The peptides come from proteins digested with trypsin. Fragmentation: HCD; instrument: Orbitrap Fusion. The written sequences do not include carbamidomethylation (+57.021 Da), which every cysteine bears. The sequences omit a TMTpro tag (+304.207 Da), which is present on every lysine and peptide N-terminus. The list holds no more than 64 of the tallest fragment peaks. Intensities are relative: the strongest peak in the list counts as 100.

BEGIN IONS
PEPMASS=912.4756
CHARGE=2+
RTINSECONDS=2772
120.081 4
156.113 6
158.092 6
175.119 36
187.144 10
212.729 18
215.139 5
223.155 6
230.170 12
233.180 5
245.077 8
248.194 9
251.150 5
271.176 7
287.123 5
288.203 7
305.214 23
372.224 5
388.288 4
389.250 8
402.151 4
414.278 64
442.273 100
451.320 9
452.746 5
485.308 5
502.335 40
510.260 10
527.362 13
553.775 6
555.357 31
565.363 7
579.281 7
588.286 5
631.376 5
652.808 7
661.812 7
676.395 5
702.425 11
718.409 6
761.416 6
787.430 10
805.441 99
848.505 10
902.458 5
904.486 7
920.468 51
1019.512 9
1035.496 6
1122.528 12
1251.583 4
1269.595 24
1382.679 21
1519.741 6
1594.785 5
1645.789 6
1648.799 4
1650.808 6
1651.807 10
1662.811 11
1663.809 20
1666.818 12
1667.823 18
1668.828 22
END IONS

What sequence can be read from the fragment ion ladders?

The neutral mass of the precursor (m/z 912.4756, 2+) is 1822.937 Da.

The y ions, taken from the C-terminus, build up from water plus a proton (19.018):
y1 175.119: +156.101 = R
y2 288.203: +113.084 = L/I
y3 389.250: +101.047 = T
y4 502.335: +113.085 = L/I
y5 631.376: +129.041 = E
y6 718.409: +87.033 = S
y7 805.441: +87.032 = S
y8 920.468: +115.027 = D
y9 1035.496: +115.028 = D
y10 1122.528: +87.032 = S
y11 1269.595: +147.067 = F
y12 1382.679: +113.084 = L/I
Taking the last y ion from MH+ leaves 441.26 = H with the terminal +304.21

Reading from the N-terminal end, the b series starts at a proton (1.007):
b1 442.273: +441.266 = H with the terminal +304.21
b2 555.357: +113.084 = L/I
b3 702.425: +147.068 = F
b5 904.486: +202.061 = a gap that fits A + M, or D + S (order open)
b6 1019.512: +115.026 = D

The matching sequence is HIFSDDSSELTIR, which has a calculated mass of 1822.939 Da. These steps cannot tell L from I.

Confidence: 0.99
Peak labels:
175.119: y1
288.203: y2
389.250: y3
502.335: y4
631.376: y5
718.409: y6
805.441: y7
920.468: y8
1035.496: y9
1122.528: y10
1269.595: y11
1382.679: y12
442.273: b1
555.357: b2
702.425: b3
904.486: b5
1019.512: b6
510.260: b6^2
553.775: b7^2
661.812: b9^2
158.092: y1-17
271.176: y2-17
372.224: y3-17
485.308: y4-17
787.430: y7-18
902.458: y8-18
1251.583: y11-18
588.286: b8-18^2
652.808: b9-18^2
414.278: a1
527.362: a2
187.144: internal-LT-28
215.139: internal-LT
120.081: imm(F)
305.214: cleaved tag